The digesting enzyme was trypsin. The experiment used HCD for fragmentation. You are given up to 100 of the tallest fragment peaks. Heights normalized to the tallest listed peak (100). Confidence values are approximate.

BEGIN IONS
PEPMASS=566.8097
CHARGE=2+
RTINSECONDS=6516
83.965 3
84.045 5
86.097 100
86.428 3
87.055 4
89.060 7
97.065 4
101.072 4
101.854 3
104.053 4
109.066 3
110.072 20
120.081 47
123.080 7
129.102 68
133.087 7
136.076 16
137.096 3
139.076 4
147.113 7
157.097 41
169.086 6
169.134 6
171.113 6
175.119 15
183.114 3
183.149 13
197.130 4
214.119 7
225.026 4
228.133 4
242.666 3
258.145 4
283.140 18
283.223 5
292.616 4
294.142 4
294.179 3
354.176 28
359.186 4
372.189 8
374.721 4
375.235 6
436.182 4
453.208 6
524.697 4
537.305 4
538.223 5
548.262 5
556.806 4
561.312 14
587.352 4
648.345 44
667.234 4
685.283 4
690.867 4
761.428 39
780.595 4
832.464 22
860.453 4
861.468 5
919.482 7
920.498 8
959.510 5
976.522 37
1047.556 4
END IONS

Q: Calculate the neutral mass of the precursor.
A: It comes to 1131.605 Da, via (m/z − 1.00728) × 2.

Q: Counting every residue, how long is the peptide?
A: Its length is 10 residues.

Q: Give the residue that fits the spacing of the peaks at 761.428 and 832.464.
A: It works out to 71.036, which fits alanine (A) (residue mass 71.037).

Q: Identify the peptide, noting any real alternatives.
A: (carb)-LGSALSWSIR, probability 99%

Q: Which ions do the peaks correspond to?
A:
mz,ion
86.10,L/I immonium
129.10,a1
157.10,b1
175.12,y1
214.12,b2
283.14,b3-H2O
354.18,b4-H2O
372.19,b4
375.24,y3
561.31,y4
648.35,y5
761.43,y6
832.46,y7
976.52,y9

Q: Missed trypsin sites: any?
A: Missed cleavages: none.

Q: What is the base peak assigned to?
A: Identity of m/z 86.097: L/I immonium - the immonium ion of leucine or isoleucine.